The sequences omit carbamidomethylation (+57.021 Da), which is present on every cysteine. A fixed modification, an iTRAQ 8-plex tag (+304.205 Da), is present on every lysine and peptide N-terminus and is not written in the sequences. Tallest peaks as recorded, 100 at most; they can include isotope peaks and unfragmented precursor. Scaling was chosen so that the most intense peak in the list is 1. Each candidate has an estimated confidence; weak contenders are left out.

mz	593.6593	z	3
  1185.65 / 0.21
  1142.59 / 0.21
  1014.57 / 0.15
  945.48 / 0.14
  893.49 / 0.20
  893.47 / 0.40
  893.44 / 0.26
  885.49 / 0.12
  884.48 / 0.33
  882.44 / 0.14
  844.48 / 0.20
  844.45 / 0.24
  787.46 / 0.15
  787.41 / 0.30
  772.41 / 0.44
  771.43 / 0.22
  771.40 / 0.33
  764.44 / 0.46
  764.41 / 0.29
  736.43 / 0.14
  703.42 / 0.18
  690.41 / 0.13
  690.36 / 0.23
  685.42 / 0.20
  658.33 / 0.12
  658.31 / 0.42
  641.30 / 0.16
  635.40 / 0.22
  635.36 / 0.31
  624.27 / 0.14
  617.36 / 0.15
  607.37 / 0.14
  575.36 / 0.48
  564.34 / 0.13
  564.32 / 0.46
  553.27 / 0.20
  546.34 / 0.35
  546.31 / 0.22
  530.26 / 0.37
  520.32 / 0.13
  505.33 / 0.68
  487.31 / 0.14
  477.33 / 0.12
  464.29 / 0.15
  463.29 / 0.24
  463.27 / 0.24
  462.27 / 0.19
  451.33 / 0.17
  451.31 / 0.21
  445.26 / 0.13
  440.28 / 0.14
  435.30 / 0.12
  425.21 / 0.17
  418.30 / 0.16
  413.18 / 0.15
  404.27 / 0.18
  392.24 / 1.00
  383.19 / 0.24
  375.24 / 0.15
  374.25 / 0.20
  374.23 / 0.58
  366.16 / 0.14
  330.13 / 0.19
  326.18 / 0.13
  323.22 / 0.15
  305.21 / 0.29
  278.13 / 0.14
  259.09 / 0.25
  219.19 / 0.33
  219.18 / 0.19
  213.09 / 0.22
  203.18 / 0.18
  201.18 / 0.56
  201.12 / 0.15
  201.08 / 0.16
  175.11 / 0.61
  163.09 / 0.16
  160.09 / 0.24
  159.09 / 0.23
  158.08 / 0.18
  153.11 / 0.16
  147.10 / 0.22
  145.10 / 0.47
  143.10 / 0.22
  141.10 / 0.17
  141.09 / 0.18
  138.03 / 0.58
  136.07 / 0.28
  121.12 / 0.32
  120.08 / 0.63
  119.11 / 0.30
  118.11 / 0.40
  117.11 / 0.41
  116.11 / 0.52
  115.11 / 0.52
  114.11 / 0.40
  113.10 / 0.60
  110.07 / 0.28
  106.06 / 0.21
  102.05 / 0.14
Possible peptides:
* SLPTMTGPDLSSIR (near certain)
Modifications: only the fixed ones
Formula: C69[13C]7H131N20[15N]O25S
Calculated monoisotopic mass: 1777.9551 Da
Mass error: +0.6 ppm
Share of listed intensity explained: 29%
Source protein: Enhancer of mRNA-decapping protein 4 WD40 repeat region domain-containing protein (Ahy_B01g051986, A0A445ANH3)
Residues: 1348-1361
Neutral mass: 1777.956 Da
Residues whose order the peaks leave open: P3-T4, M5-T6, G7-P8, S12-R14
Ions assigned: reporter (113.10), reporter (114.11), reporter (115.11), reporter (116.11), reporter (117.11), reporter (118.11), reporter (119.11), reporter (121.12), whole tag (305.21), y3 (375.24), b1 (392.24), y4 (462.27), a2 (477.33), b2-H2O (487.31), b2 (505.33), y10-NH3++ (530.26), y5 (575.36), b4-H2O (685.42), y6 (690.36), b4 (703.42), y8 (844.45)

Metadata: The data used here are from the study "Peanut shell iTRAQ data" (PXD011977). Origin (species): Arachis hypogaea. For digestion, trypsin was used. MS used: TripleTOF 5600.